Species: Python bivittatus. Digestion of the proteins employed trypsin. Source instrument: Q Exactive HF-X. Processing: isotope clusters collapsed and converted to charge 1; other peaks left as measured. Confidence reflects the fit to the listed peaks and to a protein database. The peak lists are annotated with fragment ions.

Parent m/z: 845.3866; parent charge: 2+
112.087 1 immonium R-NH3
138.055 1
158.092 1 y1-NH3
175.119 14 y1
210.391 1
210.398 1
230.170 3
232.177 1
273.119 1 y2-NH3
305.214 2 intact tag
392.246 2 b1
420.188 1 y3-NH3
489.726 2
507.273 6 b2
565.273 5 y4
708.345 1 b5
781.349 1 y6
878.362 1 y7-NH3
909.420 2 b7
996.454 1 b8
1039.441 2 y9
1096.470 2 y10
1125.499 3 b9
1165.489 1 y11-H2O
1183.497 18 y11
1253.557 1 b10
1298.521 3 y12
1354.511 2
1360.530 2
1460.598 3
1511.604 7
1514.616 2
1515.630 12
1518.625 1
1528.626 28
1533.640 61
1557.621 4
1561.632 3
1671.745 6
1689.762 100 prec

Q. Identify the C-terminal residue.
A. Arginine, written R.

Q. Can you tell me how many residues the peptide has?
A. It contains 13 residues.

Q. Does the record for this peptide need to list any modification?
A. Yes, namely a TMTpro tag on the N-terminus.

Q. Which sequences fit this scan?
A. {"[TMTpro]-SDSGGSNSEQFDR": "almost certain, 99%"}

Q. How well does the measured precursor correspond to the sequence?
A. Referenced to the computed m/z of 845.3854, the error is +1.4 ppm.

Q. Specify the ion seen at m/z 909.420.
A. The peak at m/z 909.420 comes from b7, that is, the first 7 residues (SDSGGSN), charge 1+.